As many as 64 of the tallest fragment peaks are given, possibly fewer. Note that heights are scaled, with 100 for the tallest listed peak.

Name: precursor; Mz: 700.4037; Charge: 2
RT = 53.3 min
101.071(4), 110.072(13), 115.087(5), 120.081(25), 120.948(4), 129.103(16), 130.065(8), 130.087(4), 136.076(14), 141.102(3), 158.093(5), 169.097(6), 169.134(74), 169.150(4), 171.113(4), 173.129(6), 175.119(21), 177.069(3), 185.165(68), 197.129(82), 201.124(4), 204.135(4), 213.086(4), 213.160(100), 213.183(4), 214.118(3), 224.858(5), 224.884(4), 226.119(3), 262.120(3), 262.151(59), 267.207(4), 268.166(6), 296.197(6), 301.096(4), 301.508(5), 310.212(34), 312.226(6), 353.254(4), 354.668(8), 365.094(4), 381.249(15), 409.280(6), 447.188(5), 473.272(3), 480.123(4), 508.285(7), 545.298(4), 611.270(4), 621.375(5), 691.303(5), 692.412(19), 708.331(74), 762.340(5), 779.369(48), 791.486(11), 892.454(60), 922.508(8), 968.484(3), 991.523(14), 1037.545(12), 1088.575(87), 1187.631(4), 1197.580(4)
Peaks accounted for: y1 +R 175.119 | y2 +S 262.151 | y6 708.331 | y6 2+ 354.668 | y7 +A 779.369 | y8 +I 892.454 | y9 +V 991.523 | y10 +P 1088.575 | b2 +VL 213.160 | b3 +V 312.226 | b4 +P 409.280 | y1-NH3 158.093 | y6-NH3 691.303 | y7-NH3 762.340 | a2 185.165 | int AP-CO 141.102 | int AP 169.097 | int VP-CO 169.134 | int VP 197.129 | int VPV 296.197 | int LVP 310.212 | int PVIA 381.249 | int PYAD 447.188 | imm Y 136.076
Top candidate: VLVPVIAPYADSR (very strong, 99%)
Elemental formula: C65H106N16O18 | Calculated monoisotopic mass: 1398.7871 Da | Precursor mass error: +4.1 ppm | Matched intensity: 77% | Bonds covered: 8 of 12 | Measured neutral mass: 1398.793 Da | Stretches of unproven order: V1-L2, P8-D11
Likely interfering peptide: M(+15.99)GC(+57.02)DMVALSFVR, charge 2, m/z 701.32; its peaks: b3 365.094 | b4 480.123 | y4 508.285 | y5 621.375 | y6 692.412 | y9 1037.545 | y10 1197.580

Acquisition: Material from Streptomyces peucetius subsp. caesius was analysed. Digestion protease: trypsin. Mass spectrometer: Q Exactive HF. Fragmentation method: HCD.